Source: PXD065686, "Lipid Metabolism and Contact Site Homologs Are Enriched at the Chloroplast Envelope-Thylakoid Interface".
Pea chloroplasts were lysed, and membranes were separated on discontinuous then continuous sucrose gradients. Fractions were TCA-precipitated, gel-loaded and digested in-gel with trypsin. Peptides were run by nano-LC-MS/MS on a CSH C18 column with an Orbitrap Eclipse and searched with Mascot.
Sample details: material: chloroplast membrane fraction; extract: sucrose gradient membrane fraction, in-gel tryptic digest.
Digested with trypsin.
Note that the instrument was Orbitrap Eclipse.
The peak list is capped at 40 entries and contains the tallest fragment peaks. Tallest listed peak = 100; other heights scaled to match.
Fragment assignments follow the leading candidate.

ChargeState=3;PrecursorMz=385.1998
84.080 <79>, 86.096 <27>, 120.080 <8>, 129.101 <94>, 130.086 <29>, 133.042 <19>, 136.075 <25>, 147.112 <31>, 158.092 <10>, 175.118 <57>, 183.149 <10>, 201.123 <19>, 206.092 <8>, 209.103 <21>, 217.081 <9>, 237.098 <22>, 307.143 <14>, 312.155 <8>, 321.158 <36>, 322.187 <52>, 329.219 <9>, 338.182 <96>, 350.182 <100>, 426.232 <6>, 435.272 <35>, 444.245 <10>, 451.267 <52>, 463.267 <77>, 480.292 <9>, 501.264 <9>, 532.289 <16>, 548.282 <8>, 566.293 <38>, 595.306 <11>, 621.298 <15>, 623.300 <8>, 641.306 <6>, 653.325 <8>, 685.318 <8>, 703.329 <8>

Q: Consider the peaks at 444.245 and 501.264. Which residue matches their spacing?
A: The difference is 57.019, which corresponds to glycine (G), residue mass 57.021.

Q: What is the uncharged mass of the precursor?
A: The value is 1152.578 Da, the product of (m/z − 1.00728) and 3.

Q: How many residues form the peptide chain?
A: Number of residues: 10.

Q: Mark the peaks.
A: imm. K-NH3 at 84.080; imm. L/I at 86.096; imm. Y at 136.075; y1-NH3 at 158.092; y1 at 175.118; y2-NH3 at 321.158; b3 at 329.219; y2 at 338.182; b4-H2O at 426.232; b4 at 444.245; y3 at 451.267; b5 at 501.264; y4-H2O at 548.282; y4 at 566.293; y5 at 653.325; b7-H2O at 685.318; b7 at 703.329

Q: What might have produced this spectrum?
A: KVTN(+0.98)GSDLYR [98%]

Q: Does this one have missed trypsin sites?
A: 1 altogether: after K1.

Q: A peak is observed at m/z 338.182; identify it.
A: That's y2 at m/z 338.182, in other words the last 2 residues (YR), charge 1+.

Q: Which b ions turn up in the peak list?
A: b3, b4, b5 and b7.

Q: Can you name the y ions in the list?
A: y1, y2, y3, y4 and y5.